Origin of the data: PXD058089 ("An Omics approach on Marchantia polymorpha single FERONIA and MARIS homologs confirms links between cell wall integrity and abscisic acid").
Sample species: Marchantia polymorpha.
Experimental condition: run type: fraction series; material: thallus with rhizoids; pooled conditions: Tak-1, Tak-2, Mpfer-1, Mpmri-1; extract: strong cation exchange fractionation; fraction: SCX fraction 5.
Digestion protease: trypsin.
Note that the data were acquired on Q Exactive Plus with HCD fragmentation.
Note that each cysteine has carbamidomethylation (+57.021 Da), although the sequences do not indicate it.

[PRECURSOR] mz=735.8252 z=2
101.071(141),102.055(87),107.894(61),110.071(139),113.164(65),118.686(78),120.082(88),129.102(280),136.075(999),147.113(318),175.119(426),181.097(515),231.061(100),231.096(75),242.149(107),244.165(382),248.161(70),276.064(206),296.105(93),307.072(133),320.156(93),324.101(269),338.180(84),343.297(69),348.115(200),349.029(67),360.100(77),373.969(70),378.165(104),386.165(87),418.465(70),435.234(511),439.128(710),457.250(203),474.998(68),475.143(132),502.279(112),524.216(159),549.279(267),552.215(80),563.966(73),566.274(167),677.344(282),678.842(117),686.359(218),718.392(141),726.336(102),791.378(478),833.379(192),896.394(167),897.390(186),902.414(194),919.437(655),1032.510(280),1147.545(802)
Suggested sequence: YCDIQNQNPYR - 99%
PTMs: only the fixed ones; Theoretical neutral mass: 1469.6358 Da; Precursor error: +0.1 ppm; Share of listed intensity explained: 57%; Bond coverage: 9 of 10; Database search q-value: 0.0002; Stretches of unproven order: Y1-C2
Interpreted peaks: 136.075 [imm(Y)] | 1147.545 [y(9)] | 439.128 [b(3)] | 919.437 [y(7)] | 435.234 [y(3)] | 791.378 [y(6)] | 175.119 [y(1)] | 677.344 [y(5)] | 1032.510 [y(8)] | 324.101 [b(2)] | 549.279 [y(4)] | 276.064 [int(CD)] | 902.414 [y(7)-NH3] | 524.216 [a(4)] | 101.071 [imm(Q)] | 242.149 [int(IQ)] | 296.105 [a(2)] | 338.180 [y(2)] | 552.215 [b(4)]